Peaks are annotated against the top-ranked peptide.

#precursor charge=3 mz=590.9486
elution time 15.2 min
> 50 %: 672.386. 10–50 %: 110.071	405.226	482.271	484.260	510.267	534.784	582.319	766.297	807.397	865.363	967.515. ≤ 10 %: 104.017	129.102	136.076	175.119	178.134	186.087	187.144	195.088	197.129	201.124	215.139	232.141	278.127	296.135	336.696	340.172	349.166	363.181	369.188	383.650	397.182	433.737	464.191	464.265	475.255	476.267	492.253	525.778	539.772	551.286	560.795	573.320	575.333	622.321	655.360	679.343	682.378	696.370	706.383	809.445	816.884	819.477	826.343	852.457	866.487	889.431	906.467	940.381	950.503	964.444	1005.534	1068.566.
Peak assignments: 175.12 -> y1 +R, 278.13 -> y2 +C, 349.17 -> y3 +A, 464.19 -> y4 +D, 766.30 -> y6 +C[+71.0371]Q, 383.65 -> y6++, 865.36 -> y7 +V, 964.44 -> y8 +V, 551.29 -> b5, 622.32 -> b6 +A, 679.34 -> b7 +G, 340.17 -> b7++, 807.40 -> b8 +Q, 906.47 -> b9 +V, 1005.53 -> b10 +V, 889.43 -> b9-NH3, 136.08 -> imm(Y)
Proposed sequence: KSTAYAGQVVC[+71.0371]QDACR - 0.75
Observed mass: 1769.824 Da

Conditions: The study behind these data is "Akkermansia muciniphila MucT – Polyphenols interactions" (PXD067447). The sample originates from Akkermansia muciniphila ATCC BAA-835. Sample details: strain: MucT (ATCC BAA-835); material: cells; medium: basal medium; treatment: vehicle control; time: 21 h. The proteins underwent trypsin digestion. Note that the data were acquired on Orbitrap Exploris 480 with HCD fragmentation.